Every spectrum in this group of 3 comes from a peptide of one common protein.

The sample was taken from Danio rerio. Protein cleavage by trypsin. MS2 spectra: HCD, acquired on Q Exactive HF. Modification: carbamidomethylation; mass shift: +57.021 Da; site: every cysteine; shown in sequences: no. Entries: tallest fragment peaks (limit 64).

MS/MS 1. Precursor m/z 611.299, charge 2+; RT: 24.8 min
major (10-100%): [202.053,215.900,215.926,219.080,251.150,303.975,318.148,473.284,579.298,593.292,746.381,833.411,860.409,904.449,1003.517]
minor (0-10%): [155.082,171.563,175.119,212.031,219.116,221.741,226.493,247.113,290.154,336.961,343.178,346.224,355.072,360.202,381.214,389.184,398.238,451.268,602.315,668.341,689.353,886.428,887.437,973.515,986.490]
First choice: AM(ox)VASGSELGQR
Confidence: almost certain
Labelled peaks:
ion	m/z
b_2-CH4SO	155.082
y_1	175.119
b_2	219.080
internal M(ox)V-CO	219.116
internal M(ox)V	247.113
a_3	290.154
b_3	318.148
y_3	360.202
b_4	389.184
y_4	473.284
parent-CH4SO++	579.298
y_6	689.353
y_7	746.381
y_8	833.411
y_9	904.449
y_10-NH3	986.490
y_10	1003.517

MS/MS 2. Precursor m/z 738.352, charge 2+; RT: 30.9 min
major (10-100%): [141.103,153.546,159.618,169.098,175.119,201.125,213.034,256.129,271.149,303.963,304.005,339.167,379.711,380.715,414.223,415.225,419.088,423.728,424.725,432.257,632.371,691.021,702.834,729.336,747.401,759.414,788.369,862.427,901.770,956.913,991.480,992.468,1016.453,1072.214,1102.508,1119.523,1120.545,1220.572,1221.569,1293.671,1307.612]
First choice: APSTQEDDTVSGIR
Confidence: almost certain
Labelled peaks:
ion	m/z
a_2	141.103
b_2	169.098
y_1	175.119
internal TV	201.125
b_3	256.129
b_4-H2O	339.167
y_4-NH3	415.225
y_4	432.257
y_6	632.371
y_13++	702.834
parent-H2O++	729.336
y_7	747.401
y_8	862.427
y_9	991.480
y_10-NH3	1102.508
y_10	1119.523
y_11	1220.572
y_11 M+1	1221.569
y_12	1307.612

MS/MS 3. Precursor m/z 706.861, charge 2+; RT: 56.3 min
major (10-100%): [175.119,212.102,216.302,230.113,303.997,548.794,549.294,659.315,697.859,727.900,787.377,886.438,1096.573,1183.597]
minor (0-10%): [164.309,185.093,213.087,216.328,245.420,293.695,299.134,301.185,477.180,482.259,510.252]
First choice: QTSPLVQYYSAR
Confidence: almost certain
Labelled peaks:
ion	m/z
y_1	175.119
internal SP	185.093
b_2-H2O	212.102
b_2-NH3	213.087
b_2	230.113
b_3-H2O	299.134
b_5-NH3	510.252
y_9++	548.794
y_9++ M+1	549.294
y_5	659.315
parent-H2O++	697.859
y_6	787.377
y_7	886.438
y_9	1096.573
y_10	1183.597

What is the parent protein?
Adenylate kinase 2, mitochondrial (ak2, Q1L8L9).

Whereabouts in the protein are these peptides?
APSTQEDDTVSGIR (2-15), AMVASGSELGQR (54-65), QTSPLVQYYSAR (195-206).

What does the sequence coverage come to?
Coverage: 38 of 241 residues, 16%.